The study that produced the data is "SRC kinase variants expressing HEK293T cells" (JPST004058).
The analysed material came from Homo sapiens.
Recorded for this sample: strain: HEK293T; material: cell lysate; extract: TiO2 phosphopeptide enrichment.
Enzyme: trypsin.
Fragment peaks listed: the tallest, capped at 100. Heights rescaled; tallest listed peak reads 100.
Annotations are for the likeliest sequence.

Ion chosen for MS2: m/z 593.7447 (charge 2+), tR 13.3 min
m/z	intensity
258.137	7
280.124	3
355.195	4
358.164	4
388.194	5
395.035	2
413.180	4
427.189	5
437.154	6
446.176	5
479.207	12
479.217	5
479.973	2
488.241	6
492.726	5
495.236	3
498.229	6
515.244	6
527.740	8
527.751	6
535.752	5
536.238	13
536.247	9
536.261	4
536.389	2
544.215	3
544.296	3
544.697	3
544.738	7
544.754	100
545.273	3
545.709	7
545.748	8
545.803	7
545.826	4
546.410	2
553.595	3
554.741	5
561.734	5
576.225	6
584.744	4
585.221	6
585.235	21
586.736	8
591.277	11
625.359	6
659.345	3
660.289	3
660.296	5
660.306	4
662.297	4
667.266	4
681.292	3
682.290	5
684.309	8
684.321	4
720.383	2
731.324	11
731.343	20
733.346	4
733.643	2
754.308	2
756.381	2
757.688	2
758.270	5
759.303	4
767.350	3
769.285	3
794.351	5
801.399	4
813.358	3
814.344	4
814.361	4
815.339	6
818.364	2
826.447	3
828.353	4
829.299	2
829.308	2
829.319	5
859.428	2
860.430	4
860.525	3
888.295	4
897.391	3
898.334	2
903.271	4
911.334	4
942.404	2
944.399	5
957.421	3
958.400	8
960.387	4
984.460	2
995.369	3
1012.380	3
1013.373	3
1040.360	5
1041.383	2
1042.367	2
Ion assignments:
591.277: y4
758.270: y5 +S[Phospho]
829.308: y6 +A
957.421: y7 +K
479.207: y7++
911.334: b7
1040.360: b8 +E
660.296: y5-H3PO4
731.343: y6-H3PO4
859.428: y7-H3PO4
498.229: b5-H3PO4
684.309: b6-H3PO4
813.358: b7-H3PO4
942.404: b8-H3PO4
1012.380: a8
544.754: prec-H3PO4++
584.744: prec-H2O++
585.235: prec-NH3++
Hits:
1. NDKAS[Phospho]WEEK: very strong, 99%
Error: +3.8 ppm | Intensity explained: 38% | Species: Homo sapiens | Residues the ladder does not order: N1-D2, W6-E7